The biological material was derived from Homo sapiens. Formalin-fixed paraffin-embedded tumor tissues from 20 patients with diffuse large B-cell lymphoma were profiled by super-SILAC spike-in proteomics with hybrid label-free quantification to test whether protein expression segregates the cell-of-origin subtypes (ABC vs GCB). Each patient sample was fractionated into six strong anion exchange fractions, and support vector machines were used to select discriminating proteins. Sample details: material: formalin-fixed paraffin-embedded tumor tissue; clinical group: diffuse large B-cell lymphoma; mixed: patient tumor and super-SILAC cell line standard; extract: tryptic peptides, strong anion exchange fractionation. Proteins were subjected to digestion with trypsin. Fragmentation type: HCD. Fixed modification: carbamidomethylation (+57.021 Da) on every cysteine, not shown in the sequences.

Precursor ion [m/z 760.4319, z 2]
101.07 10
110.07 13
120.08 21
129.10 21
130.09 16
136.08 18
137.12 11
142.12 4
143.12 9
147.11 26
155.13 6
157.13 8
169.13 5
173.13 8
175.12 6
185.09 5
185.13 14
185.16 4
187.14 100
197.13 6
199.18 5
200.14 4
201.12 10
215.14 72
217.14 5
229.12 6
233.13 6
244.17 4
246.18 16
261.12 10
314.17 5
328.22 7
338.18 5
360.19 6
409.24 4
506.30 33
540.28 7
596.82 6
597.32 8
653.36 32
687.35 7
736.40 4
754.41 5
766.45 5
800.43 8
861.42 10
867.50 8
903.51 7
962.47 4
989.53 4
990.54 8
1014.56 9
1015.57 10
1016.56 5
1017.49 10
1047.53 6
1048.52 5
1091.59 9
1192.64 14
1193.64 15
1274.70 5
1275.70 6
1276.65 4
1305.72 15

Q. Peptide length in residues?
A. Residue count: 13.

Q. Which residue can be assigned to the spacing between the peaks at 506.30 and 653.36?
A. The spacing comes out at 147.06. That corresponds to phenylalanine (F), residue mass 147.07.

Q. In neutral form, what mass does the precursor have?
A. First m/z − 1.00728, then × 2: 1518.849 Da.

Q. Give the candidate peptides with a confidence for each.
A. TILTTSHLFPYVK
Posterior probability: 99%

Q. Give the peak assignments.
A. a2 187.14; b2 215.14; y4 506.30; y5 653.36; y1 147.11; Imm-F 120.08; y1-H2O 129.10; Imm-Y 136.08; y1-NH3 130.09; y2 246.18; y10 M+1 1193.64; y11 1305.72; y10 1192.64; Imm-H 110.07; b9 M+1 1015.57; PY internal 261.12; b9 1014.56; y9 1091.59; b8 867.50; y10++ M+1 597.32; y8 990.54; b3 328.22; y7 903.51; b2-H2O 197.13; b11 M+1 1275.70; PY-CO internal 233.13; PYV internal 360.19; y10++ 596.82; b11 1274.70; b7 754.41; SHL internal 338.18; y6 766.45; b7-H2O 736.40; y3 409.24